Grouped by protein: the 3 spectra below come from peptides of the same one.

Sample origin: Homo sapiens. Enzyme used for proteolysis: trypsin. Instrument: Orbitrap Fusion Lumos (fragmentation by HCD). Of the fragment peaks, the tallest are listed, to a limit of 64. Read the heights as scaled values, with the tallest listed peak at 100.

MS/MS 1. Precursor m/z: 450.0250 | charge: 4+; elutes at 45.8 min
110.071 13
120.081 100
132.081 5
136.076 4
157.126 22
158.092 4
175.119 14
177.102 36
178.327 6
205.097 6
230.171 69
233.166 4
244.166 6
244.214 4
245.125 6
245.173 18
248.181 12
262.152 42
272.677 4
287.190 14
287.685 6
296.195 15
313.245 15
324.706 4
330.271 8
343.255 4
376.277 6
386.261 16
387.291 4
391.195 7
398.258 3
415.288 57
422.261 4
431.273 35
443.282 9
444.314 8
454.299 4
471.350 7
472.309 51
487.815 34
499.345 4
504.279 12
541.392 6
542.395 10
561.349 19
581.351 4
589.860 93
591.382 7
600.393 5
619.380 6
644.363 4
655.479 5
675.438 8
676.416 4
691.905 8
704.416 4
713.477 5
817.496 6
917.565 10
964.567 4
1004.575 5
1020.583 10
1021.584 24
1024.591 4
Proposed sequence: GK(+229.16)GFGFIK(+229.16)LESR
Assignment confidence: 0.99
Labelled peaks:
110.071 13 ?
120.081 100 F immonium
132.081 5 ?
136.076 4 ?
157.126 22 ?
158.092 4 y1-NH3
175.119 14 y1
177.102 36 int. GF-CO
178.327 6 ?
205.097 6 int. GF
230.171 69 tag ion
233.166 4 ?
244.166 6 ?
244.214 4 ?
245.125 6 y2-NH3
245.173 18 ?
248.181 12 ?
262.152 42 y2
272.677 4 ?
287.190 14 ?
287.685 6 ?
296.195 15 ?
313.245 15 ?
324.706 4 ?
330.271 8 ?
343.255 4 ?
376.277 6 ?
386.261 16 ?
387.291 4 a2
391.195 7 y3
398.258 3 b2-NH3
415.288 57 b2
422.261 4 ?
431.273 35 y5++
443.282 9 ?
444.314 8 a3
454.299 4 b3-H2O
471.350 7 int. IK(+229.16)
472.309 51 b3
487.815 34 y6++
499.345 4 ?
504.279 12 y4
541.392 6 ?
542.395 10 ?
561.349 19 y7++
581.351 4 y8-NH3++
589.860 93 y8++
591.382 7 a4
600.393 5 int. K(+229.16)LE
619.380 6 b4
644.363 4 ?
655.479 5 ?
675.438 8 int. GFIK(+229.16)
676.416 4 ?
691.905 8 y10++
704.416 4 ?
713.477 5 int. IK(+229.16)LE
817.496 6 ?
917.565 10 ?
964.567 4 ?
1004.575 5 ?
1020.583 10 ?
1021.584 24 ?
1024.591 4 ?

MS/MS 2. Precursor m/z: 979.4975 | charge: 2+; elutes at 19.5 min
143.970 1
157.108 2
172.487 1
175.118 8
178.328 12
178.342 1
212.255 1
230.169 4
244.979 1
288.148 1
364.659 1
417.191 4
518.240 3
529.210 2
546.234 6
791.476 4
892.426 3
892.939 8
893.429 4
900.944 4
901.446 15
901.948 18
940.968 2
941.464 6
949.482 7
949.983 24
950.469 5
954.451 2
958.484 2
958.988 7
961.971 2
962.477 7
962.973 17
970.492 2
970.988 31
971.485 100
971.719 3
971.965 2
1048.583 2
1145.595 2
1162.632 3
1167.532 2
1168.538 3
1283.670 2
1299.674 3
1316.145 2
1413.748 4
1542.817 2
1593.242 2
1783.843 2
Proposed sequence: RMEELHNQEMQK(+229.16)R
Assignment confidence: 0.99
Labelled peaks:
143.970 1 ?
157.108 2 y1-H2O
172.487 1 ?
175.118 8 y1
178.328 12 ?
178.342 1 ?
212.255 1 ?
230.169 4 tag ion
244.979 1 ?
288.148 1 b2
364.659 1 ?
417.191 4 b3
518.240 3 a4
529.210 2 b4-NH3
546.234 6 b4
791.476 4 y4
892.426 3 ?
892.939 8 y12-NH3++
893.429 4 ?
900.944 4 ?
901.446 15 y12++
901.948 18 y12++ 13C
940.968 2 ?
941.464 6 ?
949.482 7 ?
949.983 24 ?
950.469 5 ?
954.451 2 ?
958.484 2 ?
958.988 7 ?
961.971 2 ?
962.477 7 ?
962.973 17 ?
970.492 2 precursor-H2O++
970.988 31 precursor-NH3++
971.485 100 ?
971.719 3 ?
971.965 2 ?
1048.583 2 y6
1145.595 2 y7-NH3
1162.632 3 y7
1167.532 2 b9
1168.538 3 b9 13C
1283.670 2 ?
1299.674 3 y8
1316.145 2 ?
1413.748 4 ?
1542.817 2 ?
1593.242 2 ?
1783.843 2 ?

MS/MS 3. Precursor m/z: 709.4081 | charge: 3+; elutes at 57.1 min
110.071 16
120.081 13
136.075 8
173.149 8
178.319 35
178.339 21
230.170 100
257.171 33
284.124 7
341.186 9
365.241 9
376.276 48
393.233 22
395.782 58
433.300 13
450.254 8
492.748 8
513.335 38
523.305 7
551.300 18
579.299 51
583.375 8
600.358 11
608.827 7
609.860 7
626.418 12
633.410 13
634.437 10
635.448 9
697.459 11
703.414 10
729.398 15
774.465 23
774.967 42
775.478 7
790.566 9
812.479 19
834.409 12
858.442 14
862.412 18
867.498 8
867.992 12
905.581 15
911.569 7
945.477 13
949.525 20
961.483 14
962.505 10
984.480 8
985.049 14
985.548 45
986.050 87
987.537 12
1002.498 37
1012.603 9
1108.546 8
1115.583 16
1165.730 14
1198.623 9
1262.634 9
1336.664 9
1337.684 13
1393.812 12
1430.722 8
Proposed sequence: (+229.16)-YGEPGEVFIN(+0.98)K(+229.16)GK(+229.16)
Assignment confidence: 0.99
Labelled peaks:
110.071 16 ?
120.081 13 F immonium
136.075 8 Y immonium
173.149 8 ?
178.319 35 ?
178.339 21 ?
230.170 100 tag ion
257.171 33 ?
284.124 7 int. GEP
341.186 9 ?
365.241 9 a1
376.276 48 y1
393.233 22 b1
395.782 58 y3++
433.300 13 y2
450.254 8 b2
492.748 8 ?
513.335 38 ?
523.305 7 ?
551.300 18 a3
579.299 51 b3
583.375 8 y6++
600.358 11 ?
608.827 7 ?
609.860 7 ?
626.418 12 ?
633.410 13 ?
634.437 10 ?
635.448 9 ?
697.459 11 ?
703.414 10 precursor-H2O+++
729.398 15 ?
774.465 23 y10++
774.967 42 y10++ 13C
775.478 7 ?
790.566 9 y3
812.479 19 ?
834.409 12 ?
858.442 14 ?
862.412 18 b6
867.498 8 y12++
867.992 12 ?
905.581 15 y4
911.569 7 ?
945.477 13 ?
949.525 20 ?
961.483 14 b7
962.505 10 ?
984.480 8 ?
985.049 14 ?
985.548 45 ?
986.050 87 ?
987.537 12 ?
1002.498 37 ?
1012.603 9 ?
1108.546 8 b8
1115.583 16 ?
1165.730 14 y6
1198.623 9 ?
1262.634 9 ?
1336.664 9 b10
1337.684 13 ?
1393.812 12 ?
1430.722 8 ?

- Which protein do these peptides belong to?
  Splicing factor, proline- and glutamine-rich (SFPQ, P23246).

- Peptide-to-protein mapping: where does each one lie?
  YGEPGEVFINKGK (320-332), GKGFGFIKLESR (331-342), RMEELHNQEMQKR (548-560).

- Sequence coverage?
  Residue count: 36 covered of 707 total (5%).